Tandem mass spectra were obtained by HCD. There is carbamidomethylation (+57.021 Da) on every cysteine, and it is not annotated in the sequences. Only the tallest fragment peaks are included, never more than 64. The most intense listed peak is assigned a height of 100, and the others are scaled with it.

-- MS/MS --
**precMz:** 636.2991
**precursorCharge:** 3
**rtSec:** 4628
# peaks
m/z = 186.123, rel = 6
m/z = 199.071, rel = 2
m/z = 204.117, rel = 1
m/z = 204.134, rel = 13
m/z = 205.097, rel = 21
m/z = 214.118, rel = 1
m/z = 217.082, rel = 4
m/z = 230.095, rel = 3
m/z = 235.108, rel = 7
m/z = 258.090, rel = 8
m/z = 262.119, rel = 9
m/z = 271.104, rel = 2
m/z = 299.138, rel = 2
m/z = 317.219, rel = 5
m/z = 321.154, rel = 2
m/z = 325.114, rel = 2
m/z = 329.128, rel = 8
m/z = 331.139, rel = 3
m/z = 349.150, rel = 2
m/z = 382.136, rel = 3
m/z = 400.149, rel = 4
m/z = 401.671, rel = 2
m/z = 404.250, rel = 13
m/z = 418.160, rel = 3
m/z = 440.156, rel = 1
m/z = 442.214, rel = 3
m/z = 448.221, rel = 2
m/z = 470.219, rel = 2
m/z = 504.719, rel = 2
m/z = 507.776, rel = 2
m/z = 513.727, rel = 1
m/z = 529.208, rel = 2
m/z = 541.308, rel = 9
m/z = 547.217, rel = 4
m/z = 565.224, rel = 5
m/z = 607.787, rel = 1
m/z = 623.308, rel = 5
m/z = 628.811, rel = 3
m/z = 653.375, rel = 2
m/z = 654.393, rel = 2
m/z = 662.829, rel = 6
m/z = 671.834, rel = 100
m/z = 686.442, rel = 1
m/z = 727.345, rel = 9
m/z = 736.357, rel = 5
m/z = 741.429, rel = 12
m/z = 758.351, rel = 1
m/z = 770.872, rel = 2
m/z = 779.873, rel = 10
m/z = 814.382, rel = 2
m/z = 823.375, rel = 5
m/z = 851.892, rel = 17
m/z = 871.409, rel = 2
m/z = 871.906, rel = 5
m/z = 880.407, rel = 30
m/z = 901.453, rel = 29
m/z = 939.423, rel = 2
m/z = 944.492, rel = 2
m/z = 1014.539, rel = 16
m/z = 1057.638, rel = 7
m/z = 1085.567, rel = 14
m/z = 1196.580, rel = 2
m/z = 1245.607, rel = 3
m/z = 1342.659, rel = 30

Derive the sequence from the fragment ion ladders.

Precursor m/z = 636.2991, charge = 3+, neutral mass = 1905.875 Da.

In the y series, reading runs from the C-terminus and begins at water plus a proton (19.018):
y2 204.134: +185.116 = possibly G + K
y3 317.219: +113.085 = L/I
y4 404.250: +87.031 = S
y5 541.308: +137.058 = H
y6 654.393: +113.085 = L/I
y7 741.429: +87.036 = S
y8 901.453: +160.024 = C(+57.02)
y9 1014.539: +113.086 = L/I
y10 1085.567: +71.028 = A
y11 1245.607: +160.040 = C(+57.02)
y12 1342.659: +97.052 = P
MH+ - last y ion: 564.22 = a gap of unknown composition

For the b series, read from the N-terminus and start from a proton (1.007):
b2 205.097: +204.090 = possibly F + G
b3 262.119: +57.022 = G
b4 349.150: +87.031 = S
b6 565.224: +216.074 = possibly D + T, or E + S

Putting the steps together: <gap 204.090>GS<gap 216.074>PCALCSLHSL<gap 185.116>. This is not a full sequence. Mass does not tell L from I, so L stands for either.

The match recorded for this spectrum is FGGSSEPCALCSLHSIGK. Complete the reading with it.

- FG: calculated 204.090, observed 204.090
- SE: calculated 216.075, observed 216.074
- GK: calculated 185.116, observed 185.116
Peptide mass: 1905.871 Da (calculated).

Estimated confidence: 0.99
What each peak is:
186.123 → y2-H2O
199.071 → int. SE-H2O
204.134 → y2
205.097 → b2
217.082 → int. SE
230.095 → int. PC-CO
258.090 → int. PC
262.119 → b3
317.219 → y3
321.154 → a4
329.128 → int. PCA
331.139 → b4-H2O
349.150 → b4
404.250 → y4
442.214 → int. PCAL
507.776 → y9++
541.308 → y5
547.217 → b6-H2O
565.224 → b6
623.308 → y11++
654.393 → y6
662.829 → y12-H2O++
671.834 → y12++
727.345 → y13-H2O++
736.357 → y13++
741.429 → y7
770.872 → y14-H2O++
779.873 → y14++
814.382 → y15-H2O++
851.892 → y16++
871.409 → y17-H2O++
880.407 → y17++
901.453 → y8
1014.539 → y9
1085.567 → y10
1245.607 → y11
1342.659 → y12